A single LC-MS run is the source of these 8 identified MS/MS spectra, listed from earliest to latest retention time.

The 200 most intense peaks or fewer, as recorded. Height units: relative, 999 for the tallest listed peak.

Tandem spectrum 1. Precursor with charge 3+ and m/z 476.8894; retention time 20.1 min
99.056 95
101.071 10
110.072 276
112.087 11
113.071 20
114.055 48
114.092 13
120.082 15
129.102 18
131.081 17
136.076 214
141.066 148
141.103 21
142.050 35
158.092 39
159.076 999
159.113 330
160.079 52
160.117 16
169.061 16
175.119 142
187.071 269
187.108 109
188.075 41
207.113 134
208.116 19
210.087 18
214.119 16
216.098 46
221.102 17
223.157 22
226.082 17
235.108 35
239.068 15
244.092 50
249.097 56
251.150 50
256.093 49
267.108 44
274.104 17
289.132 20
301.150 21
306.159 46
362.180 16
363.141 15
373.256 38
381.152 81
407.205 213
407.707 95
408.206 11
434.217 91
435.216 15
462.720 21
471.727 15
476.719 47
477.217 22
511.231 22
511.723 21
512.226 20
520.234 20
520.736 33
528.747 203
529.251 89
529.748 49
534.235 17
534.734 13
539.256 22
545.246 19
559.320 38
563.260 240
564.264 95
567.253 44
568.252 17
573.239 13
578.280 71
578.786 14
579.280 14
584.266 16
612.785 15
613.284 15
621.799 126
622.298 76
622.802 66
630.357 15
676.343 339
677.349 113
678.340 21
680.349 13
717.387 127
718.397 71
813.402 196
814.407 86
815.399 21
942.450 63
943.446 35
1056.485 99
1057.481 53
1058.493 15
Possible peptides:
1. DASVNEHIEQMR 99%
Fragment ions:
101.071,immonium Q
110.072,immonium H
112.087,immonium R-NH3
158.092,y1-NH3
159.076,a2
159.113,int(SV-CO)
160.079,a2 isotope
160.117,int(SV-CO) isotope
169.061,b2-H2O
175.119,y1
187.071,b2
187.108,int(SV)
188.075,b2 isotope
214.119,int(VN)
216.098,int(NE-CO)
223.157,int(HI-CO)
226.082,int(NE-H2O)
244.092,int(NE)
249.097,int(EH-H2O)
251.150,int(HI)
256.093,b3-H2O
267.108,int(EH)
274.104,b3
289.132,y2-NH3
301.150,int(SVN)
306.159,y2
363.141,int(NEH-H2O)
381.152,int(NEH)
407.205,y6++
407.707,y6++ isotope
408.206,y6++ 2nd isotope
434.217,y3
435.216,y3 isotope
462.720,y7-H2O++
471.727,y7++
520.234,y8-NH3++
528.747,y8++
529.251,y8++ isotope
529.748,y8++ 2nd isotope
545.246,y4-H2O
563.260,y4
564.264,y4 isotope
578.280,y9++
578.786,y9++ isotope
621.799,y10++
622.298,y10++ isotope
622.802,y10++ 2nd isotope
676.343,y5
677.349,y5 isotope
813.402,y6
814.407,y6 isotope
942.450,y7
943.446,y7 isotope
1056.485,y8
1057.481,y8 isotope
1058.493,y8 2nd isotope

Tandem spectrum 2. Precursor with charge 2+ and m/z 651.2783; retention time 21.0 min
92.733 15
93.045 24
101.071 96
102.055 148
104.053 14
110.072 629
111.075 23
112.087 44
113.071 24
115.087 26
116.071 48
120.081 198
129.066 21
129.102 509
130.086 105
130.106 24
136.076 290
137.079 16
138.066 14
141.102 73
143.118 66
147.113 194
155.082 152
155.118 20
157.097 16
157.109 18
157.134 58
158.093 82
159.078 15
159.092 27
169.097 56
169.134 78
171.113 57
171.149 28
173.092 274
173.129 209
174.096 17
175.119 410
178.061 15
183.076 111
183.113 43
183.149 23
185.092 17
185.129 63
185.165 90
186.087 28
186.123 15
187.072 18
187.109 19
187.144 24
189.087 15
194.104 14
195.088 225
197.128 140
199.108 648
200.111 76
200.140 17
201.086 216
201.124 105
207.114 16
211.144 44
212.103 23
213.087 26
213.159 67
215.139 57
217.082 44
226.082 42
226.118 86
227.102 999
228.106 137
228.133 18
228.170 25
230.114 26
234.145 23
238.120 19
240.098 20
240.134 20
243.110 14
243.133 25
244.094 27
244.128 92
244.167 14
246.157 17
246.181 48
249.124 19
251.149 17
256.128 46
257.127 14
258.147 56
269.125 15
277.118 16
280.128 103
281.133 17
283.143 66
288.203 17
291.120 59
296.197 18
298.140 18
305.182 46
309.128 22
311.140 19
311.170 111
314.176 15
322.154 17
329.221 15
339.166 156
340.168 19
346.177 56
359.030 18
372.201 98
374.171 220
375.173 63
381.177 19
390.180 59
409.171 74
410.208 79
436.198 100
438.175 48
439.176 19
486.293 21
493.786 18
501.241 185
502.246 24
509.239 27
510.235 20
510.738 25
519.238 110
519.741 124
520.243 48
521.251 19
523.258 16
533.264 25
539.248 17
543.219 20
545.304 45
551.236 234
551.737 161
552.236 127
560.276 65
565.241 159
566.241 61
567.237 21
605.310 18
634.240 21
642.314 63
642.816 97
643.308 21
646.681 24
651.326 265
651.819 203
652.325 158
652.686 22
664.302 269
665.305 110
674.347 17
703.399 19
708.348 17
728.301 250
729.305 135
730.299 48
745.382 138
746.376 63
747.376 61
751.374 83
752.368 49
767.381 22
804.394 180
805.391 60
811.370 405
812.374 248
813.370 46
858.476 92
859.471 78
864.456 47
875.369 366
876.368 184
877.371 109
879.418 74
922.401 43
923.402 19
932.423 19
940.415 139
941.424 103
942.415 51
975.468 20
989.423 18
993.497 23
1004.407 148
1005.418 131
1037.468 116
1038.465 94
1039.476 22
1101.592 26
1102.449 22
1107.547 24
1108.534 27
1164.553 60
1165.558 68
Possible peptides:
1. EAPEFYENM[Oxidation]R 99%
Fragment ions:
102.055,a1
104.053,immonium M
112.087,immonium R-NH3
120.081,immonium F
136.076,immonium Y
137.079,immonium Y isotope
157.109,y1-H2O
158.093,y1-NH3
173.092,a2
174.096,a2 isotope
175.119,y1
183.076,b2-H2O
201.086,b2
280.128,b3-H2O
281.133,b3-H2O isotope
298.140,b3
322.154,y2
372.201,y3-CH4SO
374.171,int(PEF)
375.173,int(PEF) isotope
409.171,b4-H2O
436.198,y3
501.241,y4-CH4SO
502.246,y4-CH4SO isotope
519.238,y8-CH4SO++
519.741,y8-CH4SO++ isotope
520.243,y8-CH4SO++ 2nd isotope
551.236,y8++
551.737,y8++ isotope
552.236,y8++ 2nd isotope
565.241,y4
566.241,y4 isotope
664.302,y5-CH4SO
665.305,y5-CH4SO isotope
728.301,y5
729.305,y5 isotope
811.370,y6-CH4SO
812.374,y6-CH4SO isotope
875.369,y6
876.368,y6 isotope
877.371,y6 2nd isotope
940.415,y7-CH4SO
941.424,y7-CH4SO isotope
1004.407,y7
1005.418,y7 isotope
1037.468,y8-CH4SO
1038.465,y8-CH4SO isotope
1039.476,y8-CH4SO 2nd isotope

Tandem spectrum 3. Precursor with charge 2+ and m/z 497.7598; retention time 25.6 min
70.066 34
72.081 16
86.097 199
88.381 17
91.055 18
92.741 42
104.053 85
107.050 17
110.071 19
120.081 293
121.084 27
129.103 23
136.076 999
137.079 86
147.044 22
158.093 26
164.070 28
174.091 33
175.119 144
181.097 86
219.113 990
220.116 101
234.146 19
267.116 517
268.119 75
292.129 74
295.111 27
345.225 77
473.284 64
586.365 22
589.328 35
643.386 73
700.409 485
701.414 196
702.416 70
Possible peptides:
1. YMGGLQGLR 99%
Fragment ions:
86.097,immonium L/I
104.053,immonium M
136.076,immonium Y
137.079,immonium Y isotope
158.093,y1-NH3
175.119,y1
267.116,a2
268.119,a2 isotope
295.111,b2
345.225,y3
473.284,y4
586.365,y5
643.386,y6
700.409,y7
701.414,y7 isotope
702.416,y7 2nd isotope

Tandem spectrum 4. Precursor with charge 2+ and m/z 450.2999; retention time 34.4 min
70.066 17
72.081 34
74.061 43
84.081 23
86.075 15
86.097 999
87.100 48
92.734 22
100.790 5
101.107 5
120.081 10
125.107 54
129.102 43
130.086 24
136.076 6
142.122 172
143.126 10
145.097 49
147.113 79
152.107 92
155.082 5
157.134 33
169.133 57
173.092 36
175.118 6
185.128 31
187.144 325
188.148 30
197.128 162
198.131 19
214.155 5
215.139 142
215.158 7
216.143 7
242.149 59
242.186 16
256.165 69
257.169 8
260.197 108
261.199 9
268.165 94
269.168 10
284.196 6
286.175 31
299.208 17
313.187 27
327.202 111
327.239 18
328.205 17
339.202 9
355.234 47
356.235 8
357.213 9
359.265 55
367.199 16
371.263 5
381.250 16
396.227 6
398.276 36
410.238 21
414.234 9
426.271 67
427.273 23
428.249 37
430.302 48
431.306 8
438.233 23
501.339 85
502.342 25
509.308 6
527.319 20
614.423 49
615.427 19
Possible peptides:
1. LTALAAVLK 99%
Fragment ions:
72.081,immonium V
74.061,immonium T
84.081,immonium K-NH3
86.097,immonium L/I
87.100,immonium L/I isotope
101.107,immonium K
129.102,y1-H2O
130.086,y1-NH3
145.097,int(TA-CO)
147.113,y1
155.082,int(TA-H2O)
157.134,int(AL-CO)
173.092,int(TA)
185.128,int(AL)
187.144,a2
188.148,a2 isotope
197.128,b2-H2O
198.131,b2-H2O isotope
215.139,b2
216.143,b2 isotope
242.149,int(AAV)
242.186,y2-H2O
256.165,int(ALA)
257.169,int(ALA) isotope
260.197,y2
261.199,y2 isotope
268.165,b3-H2O
269.168,b3-H2O isotope
284.196,int(AVL)
286.175,b3
327.202,int(ALAA)
328.205,int(ALAA) isotope
355.234,int(LAAV)
356.235,int(LAAV) isotope
357.213,int(TALA)
359.265,y3
381.250,b4-H2O
430.302,y4
431.306,y4 isotope
501.339,y5
502.342,y5 isotope
614.423,y6
615.427,y6 isotope

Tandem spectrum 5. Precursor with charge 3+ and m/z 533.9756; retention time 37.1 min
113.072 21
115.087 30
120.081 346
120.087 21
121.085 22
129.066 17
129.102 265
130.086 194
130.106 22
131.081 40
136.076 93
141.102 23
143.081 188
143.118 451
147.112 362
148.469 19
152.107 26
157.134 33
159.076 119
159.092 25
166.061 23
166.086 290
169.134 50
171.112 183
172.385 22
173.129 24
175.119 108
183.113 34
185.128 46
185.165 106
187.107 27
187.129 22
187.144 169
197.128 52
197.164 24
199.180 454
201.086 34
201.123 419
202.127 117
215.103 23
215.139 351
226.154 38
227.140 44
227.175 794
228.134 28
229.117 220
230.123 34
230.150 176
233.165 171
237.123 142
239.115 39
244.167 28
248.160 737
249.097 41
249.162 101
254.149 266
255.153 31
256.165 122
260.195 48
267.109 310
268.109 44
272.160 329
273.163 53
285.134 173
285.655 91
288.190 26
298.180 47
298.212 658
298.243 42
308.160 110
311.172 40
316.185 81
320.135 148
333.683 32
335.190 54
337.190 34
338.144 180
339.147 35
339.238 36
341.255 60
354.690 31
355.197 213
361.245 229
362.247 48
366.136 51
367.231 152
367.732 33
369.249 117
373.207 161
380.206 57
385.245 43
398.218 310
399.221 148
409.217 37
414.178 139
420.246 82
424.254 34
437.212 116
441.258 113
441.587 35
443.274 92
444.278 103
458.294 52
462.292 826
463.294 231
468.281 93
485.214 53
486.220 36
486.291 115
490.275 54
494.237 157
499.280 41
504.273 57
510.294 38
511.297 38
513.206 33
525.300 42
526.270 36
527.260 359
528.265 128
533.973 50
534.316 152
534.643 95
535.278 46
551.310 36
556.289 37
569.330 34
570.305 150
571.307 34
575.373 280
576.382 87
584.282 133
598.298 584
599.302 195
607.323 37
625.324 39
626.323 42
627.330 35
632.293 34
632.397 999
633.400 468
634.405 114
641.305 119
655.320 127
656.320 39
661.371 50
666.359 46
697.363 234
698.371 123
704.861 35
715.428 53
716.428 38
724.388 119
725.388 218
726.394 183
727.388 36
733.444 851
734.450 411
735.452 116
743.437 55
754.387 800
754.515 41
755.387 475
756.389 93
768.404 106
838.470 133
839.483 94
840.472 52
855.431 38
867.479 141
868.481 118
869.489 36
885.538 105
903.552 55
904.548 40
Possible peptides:
1. LFHEAVGLTGITLTK 99%
Fragment ions:
120.081,immonium F
121.085,immonium F isotope
129.102,y1-H2O
130.086,y1-NH3
130.106,y1-H2O isotope
131.081,int(TG-CO)
143.118,int(AV-CO)
147.112,y1
159.076,int(TG)
171.112,int(AV)
187.144,int(LT-CO)
197.128,int(LT-H2O)
201.086,int(EA)
215.139,int(LT)
228.134,int(AVG)
230.150,y2-H2O
233.165,a2
239.115,int(HE-CO)
248.160,y2
249.097,int(HE-H2O)
249.162,y2 isotope
254.149,int(GLT-H2O)
255.153,int(GLT-H2O) isotope
267.109,int(HE)
272.160,int(GLT)
273.163,int(GLT) isotope
285.134,int(FH)
288.190,y5++
316.185,int(TLT)
320.135,int(HEA-H2O)
338.144,int(HEA)
339.147,int(HEA) isotope
361.245,y3
362.247,y3 isotope
373.207,int(TGIT)
380.206,b3-H2O
385.245,int(LTGI)
398.218,b3
399.221,b3 isotope
414.178,int(FHE)
437.212,int(HEAV)
443.274,y9-H2O++
444.278,y4-H2O
462.292,y4
463.294,y4 isotope
485.214,int(FHEA)
486.220,int(FHEA) isotope
504.273,b10-H2O++
527.260,b4
528.265,b4 isotope
533.973,prec+++
570.305,a5
571.307,a5 isotope
575.373,y5
598.298,b5
599.302,b5 isotope
632.397,y6
633.400,y6 isotope
634.405,y6 2nd isotope
661.371,y13-H2O++
697.363,b6
698.371,b6 isotope
715.428,y7-H2O
716.428,y7-H2O isotope
726.394,a7
733.444,y7
734.450,y7 isotope
735.452,y7 2nd isotope
754.387,b7
755.387,b7 isotope
756.389,b7 2nd isotope
867.479,b8
868.481,b8 isotope
869.489,b8 2nd isotope
885.538,y9-H2O
903.552,y9
904.548,y9 isotope

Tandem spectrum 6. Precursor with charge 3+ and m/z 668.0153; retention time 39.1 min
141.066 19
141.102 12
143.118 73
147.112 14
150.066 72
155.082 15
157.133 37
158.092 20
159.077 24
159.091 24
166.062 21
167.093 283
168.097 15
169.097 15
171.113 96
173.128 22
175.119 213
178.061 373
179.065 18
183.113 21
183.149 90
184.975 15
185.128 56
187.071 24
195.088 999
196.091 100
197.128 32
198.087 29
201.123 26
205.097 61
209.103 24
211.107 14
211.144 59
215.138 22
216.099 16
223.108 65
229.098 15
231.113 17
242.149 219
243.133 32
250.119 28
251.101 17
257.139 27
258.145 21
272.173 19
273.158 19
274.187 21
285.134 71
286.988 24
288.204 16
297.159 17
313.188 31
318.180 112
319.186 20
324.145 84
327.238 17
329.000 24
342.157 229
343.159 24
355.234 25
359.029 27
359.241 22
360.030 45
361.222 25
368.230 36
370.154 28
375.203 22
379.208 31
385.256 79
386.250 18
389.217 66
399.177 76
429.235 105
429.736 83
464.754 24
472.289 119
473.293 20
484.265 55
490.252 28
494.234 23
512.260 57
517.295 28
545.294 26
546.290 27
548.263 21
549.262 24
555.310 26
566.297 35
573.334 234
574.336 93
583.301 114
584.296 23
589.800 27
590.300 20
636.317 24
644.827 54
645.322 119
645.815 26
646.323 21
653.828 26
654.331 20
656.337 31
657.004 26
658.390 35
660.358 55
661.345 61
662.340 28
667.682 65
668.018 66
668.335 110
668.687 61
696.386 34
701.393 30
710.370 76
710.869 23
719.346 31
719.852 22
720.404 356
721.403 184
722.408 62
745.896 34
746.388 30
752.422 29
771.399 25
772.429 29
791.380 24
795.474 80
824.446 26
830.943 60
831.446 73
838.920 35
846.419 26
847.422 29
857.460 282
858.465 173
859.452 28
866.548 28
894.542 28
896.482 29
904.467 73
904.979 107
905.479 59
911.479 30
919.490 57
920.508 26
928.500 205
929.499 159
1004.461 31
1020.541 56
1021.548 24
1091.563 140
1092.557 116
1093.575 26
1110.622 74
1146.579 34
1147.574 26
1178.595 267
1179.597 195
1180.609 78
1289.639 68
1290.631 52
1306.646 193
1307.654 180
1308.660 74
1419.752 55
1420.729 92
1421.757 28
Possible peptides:
1. GHFGLALQSYAHFTSPIR 99%
Fragment ions:
143.118,int(GL-CO)
157.133,int(LA-CO)
158.092,y1-NH3
167.093,a2
168.097,a2 isotope
171.113,int(GL)
175.119,y1
183.149,int(PI-CO)
185.128,int(LA)
195.088,b2
196.091,b2 isotope
198.087,int(QS-H2O)
205.097,int(FG)
209.103,int(AH)
211.144,int(PI)
216.099,int(QS)
223.108,int(SY-CO)
242.149,int(LQ)
251.101,int(SY)
257.139,int(HF-CO)
285.134,int(HF)
288.204,y2
313.188,int(ALQ)
318.180,int(FGL)
319.186,int(FGL) isotope
324.145,b3-H2O
342.157,b3
343.159,b3 isotope
355.234,int(GLAL)
368.230,y3-NH3
385.256,y3
389.217,int(FGLA)
399.177,b4
429.235,y7++
429.736,y7++ isotope
464.754,y8++
472.289,y4
473.293,y4 isotope
484.265,a5
512.260,b5
546.290,y9++
573.334,y5
574.336,y5 isotope
583.301,b6
589.800,y10++
590.300,y10++ isotope
644.827,y11-H2O++
645.322,y11-NH3++
653.828,y11++
654.331,y11++ isotope
662.340,prec-NH3+++
668.018,prec+++
696.386,b7
710.370,y12++
710.869,y12++ isotope
720.404,y6
721.403,y6 isotope
722.408,y6 2nd isotope
745.896,y13++
824.446,b8
830.943,y15++
831.446,y15++ isotope
857.460,y7
858.465,y7 isotope
904.467,y16++
911.479,b9
928.500,y8
929.499,y8 isotope
1091.563,y9
1092.557,y9 isotope
1178.595,y10
1179.597,y10 isotope
1180.609,y10 2nd isotope
1289.639,y11-NH3
1290.631,y11-NH3 isotope
1306.646,y11
1307.654,y11 isotope
1308.660,y11 2nd isotope
1419.752,y12

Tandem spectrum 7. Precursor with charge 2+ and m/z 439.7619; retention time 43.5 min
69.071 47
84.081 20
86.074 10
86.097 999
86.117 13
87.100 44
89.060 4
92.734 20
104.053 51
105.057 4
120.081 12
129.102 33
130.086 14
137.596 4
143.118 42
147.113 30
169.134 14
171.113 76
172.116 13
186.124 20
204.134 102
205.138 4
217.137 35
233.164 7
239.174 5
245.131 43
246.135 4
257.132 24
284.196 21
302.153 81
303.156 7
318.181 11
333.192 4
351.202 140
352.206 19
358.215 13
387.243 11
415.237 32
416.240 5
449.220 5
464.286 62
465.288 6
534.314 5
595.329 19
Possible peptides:
1. IGLMLFGK 99%
Fragment ions:
84.081,immonium K-NH3
86.097,immonium L/I
87.100,immonium L/I isotope
104.053,immonium M
105.057,immonium M isotope
120.081,immonium F
129.102,y1-H2O
130.086,y1-NH3
143.118,a2
147.113,y1
171.113,b2
172.116,b2 isotope
186.124,y2-H2O
204.134,y2
205.138,y2 isotope
217.137,int(LM-CO)
245.131,int(LM)
246.135,int(LM) isotope
284.196,b3
302.153,int(GLM)
303.156,int(GLM) isotope
318.181,int(LFG)
333.192,y3-H2O
351.202,y3
352.206,y3 isotope
358.215,int(LML)
387.243,a4
415.237,b4
416.240,b4 isotope
449.220,int(MLFG)
464.286,y4
465.288,y4 isotope
595.329,y5

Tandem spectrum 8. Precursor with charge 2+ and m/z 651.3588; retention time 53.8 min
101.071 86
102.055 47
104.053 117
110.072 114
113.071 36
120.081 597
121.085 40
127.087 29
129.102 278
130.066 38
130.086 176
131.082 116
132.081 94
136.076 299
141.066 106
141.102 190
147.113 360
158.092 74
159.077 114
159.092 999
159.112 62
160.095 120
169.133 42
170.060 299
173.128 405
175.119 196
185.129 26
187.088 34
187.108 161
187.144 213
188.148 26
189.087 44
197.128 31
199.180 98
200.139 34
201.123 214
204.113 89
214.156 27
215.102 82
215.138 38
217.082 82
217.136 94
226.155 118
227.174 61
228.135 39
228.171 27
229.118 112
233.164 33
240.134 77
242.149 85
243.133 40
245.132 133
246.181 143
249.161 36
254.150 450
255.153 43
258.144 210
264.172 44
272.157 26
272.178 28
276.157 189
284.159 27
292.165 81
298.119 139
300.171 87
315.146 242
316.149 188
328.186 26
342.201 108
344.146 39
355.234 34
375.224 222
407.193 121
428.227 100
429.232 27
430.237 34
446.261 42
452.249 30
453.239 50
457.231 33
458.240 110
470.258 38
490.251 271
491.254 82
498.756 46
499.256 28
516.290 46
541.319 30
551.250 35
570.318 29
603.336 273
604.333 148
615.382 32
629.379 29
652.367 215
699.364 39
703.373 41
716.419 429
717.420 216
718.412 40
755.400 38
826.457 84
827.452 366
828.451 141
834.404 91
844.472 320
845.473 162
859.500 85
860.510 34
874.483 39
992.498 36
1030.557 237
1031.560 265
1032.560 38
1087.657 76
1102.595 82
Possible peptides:
1. GTIWQLLDVEK 99%
Fragment ions:
101.071,immonium Q
102.055,immonium E
129.102,y1-H2O
130.086,y1-NH3
131.082,a2
141.066,b2-H2O
147.113,y1
159.077,b2
159.092,immonium W
160.095,immonium W isotope
187.108,int(DV-CO)
187.144,int(TI-CO)
188.148,int(TI-CO) isotope
197.128,int(TI-H2O)
199.180,int(LL-CO)
214.156,int(QL-CO)
215.102,int(DV)
215.138,int(TI)
227.174,int(LL)
229.118,int(LD)
242.149,int(QL)
254.150,b3-H2O
255.153,b3-H2O isotope
258.144,y2-H2O
272.157,b3
272.178,int(IW-CO)
276.157,y2
300.171,int(IW)
315.146,int(WQ)
328.186,int(LDV)
342.201,int(LLD)
344.146,int(DVE)
355.234,int(QLL)
375.224,y3
428.227,int(IWQ)
457.231,int(LDVE)
458.240,b4
470.258,int(QLLD)
490.251,y4
491.254,y4 isotope
603.336,y5
604.333,y5 isotope
716.419,y6
717.420,y6 isotope
827.452,y7-NH3
828.451,y7-NH3 isotope
844.472,y7
845.473,y7 isotope
1030.557,y8
1031.560,y8 isotope
1032.560,y8 2nd isotope
Probably mixed in: SLDLDSIIAEVK, 2+, precursor 651.86. Ions: b2 201.123, y2 246.181, b3 316.149, b4 429.232, y4 446.261, y8 874.483, y10 1102.595

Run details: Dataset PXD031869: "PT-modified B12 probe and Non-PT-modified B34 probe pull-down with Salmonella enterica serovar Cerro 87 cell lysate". The sample was prepared from Salmonella enterica subsp. enterica serovar Cerro. Conditions of this sample: strain: Cerro 87; material: cell lysate pull-down; medium: LB; treatment: PT-modified DNA probe B12 pull-down. Protease: trypsin. Data acquired on Q Exactive.